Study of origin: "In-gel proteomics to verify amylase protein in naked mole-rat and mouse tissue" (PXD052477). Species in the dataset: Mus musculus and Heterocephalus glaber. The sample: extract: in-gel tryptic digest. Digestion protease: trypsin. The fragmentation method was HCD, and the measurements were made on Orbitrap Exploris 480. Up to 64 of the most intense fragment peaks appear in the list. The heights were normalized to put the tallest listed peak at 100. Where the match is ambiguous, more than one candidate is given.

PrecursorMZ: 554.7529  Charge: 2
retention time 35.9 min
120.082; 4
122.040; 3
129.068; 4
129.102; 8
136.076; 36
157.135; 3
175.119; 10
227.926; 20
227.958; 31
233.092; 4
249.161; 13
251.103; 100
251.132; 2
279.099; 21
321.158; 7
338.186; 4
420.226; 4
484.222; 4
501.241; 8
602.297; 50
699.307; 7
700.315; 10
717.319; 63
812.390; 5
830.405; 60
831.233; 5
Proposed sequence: DYLDTYYR, 0.99
Mods: none
Calculated mass: 1107.4873 Da
Error: +3.6 ppm
Explained intensity: 77%
Bond coverage: 6 of 7
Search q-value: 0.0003
From protein: Indolethylamine N-methyltransferase (INMT, G5C3J7)
Protein positions: 19-26
Organism: Heterocephalus glaber
Residues the ladder does not order: D1-Y2
Peak identities:
- immonium Y, 136.076
- y(1), 175.119
- a(2), 251.103
- b(2), 279.099
- y(2)-NH3, 321.158
- y(2), 338.186
- y(3)-NH3, 484.222
- y(3), 501.241
- y(4), 602.297
- y(5)-H2O, 699.307
- y(5), 717.319
- y(6)-H2O, 812.390
- y(6), 830.405